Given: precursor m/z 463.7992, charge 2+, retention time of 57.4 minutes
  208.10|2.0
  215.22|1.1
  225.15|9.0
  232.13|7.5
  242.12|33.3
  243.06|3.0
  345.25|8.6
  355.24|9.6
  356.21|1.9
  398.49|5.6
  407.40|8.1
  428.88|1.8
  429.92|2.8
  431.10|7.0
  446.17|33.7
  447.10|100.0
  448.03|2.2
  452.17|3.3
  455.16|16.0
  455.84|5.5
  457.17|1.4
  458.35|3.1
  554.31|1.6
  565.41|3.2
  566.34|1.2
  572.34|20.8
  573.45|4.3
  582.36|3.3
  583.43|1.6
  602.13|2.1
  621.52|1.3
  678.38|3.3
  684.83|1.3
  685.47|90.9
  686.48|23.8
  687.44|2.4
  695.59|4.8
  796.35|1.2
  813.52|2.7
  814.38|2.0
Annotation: 232.13 y2; 345.25 y3; 458.35 y4; 572.34 y5; 685.47 y6; 813.52 y7; 407.40 y7++; 242.12 b2; 355.24 b3; 582.36 b5; 695.59 b6; 225.15 b2-NH3; 452.17 b4-NH3; 565.41 b5-NH3; 678.38 b6-NH3; 356.21 b3 isotope; 566.34 b5-NH3 isotope; 573.45 y5 isotope; 583.43 b5 isotope; 686.48 y6 isotope
Best candidate: IQLNLLGR
Estimated confidence: 99%
Next best: none close
Mods: none
Molecular formula: C41H75N13O11
Theoretical neutral mass: 925.5709 Da
Intensity explained: 56%
Backbone bonds with an ion: 6 of 7
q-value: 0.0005
Precursor neutral mass: 925.584 Da
Order not fixed by the main ion series: G7-R8

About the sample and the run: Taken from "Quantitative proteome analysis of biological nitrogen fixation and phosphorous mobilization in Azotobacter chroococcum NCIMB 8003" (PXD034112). Sample details: organism: Azotobacter chroococcum; strain: NCIMB 8003; material: cells. The proteins had been digested by trypsin. The mass spectrometer used was Orbitrap Fusion, with CID as the fragmentation method. Fragments were measured at unit resolution, so match them within 0.5 m/z.